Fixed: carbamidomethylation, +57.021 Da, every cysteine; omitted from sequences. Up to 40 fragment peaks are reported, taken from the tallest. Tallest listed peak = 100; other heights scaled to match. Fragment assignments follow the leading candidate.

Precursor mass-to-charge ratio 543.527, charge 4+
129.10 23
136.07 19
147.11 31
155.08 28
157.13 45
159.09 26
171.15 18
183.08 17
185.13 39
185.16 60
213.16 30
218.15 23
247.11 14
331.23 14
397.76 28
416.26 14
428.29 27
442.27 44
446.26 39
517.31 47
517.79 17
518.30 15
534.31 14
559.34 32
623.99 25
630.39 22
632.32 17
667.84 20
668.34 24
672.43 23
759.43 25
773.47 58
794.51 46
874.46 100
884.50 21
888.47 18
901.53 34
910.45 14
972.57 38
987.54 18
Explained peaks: 129.10 (y1-H2O), 147.11 (y1), 159.09 (immonium W), 183.08 (b2-H2O), 218.15 (y2), 331.23 (y3), 397.76 (y8^2+), 428.29 (y4), 623.99 (y18^3+), 794.51 (y8)
Peptide matches: {"EATDGHDGTWVAHPGLVPLAK": 0.90}
Mods: none; Chemical formula: C97H147N27O30; Protein's organism: Caenorhabditis elegans; Residues the ladder does not order: E1-T3, D4-H13, P14-V17

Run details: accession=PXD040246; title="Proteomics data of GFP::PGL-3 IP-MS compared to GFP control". organism=Caenorhabditis elegans. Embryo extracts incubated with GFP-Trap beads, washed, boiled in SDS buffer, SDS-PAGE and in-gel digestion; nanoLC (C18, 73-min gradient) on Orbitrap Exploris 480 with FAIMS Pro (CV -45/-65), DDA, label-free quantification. Sample details: material: embryos; treatment: heat stress (26 °C); extract: GFP-Trap immunoprecipitation. Proteins were proteolysed with trypsin. MS2 spectra: HCD, acquired on Orbitrap Exploris 480.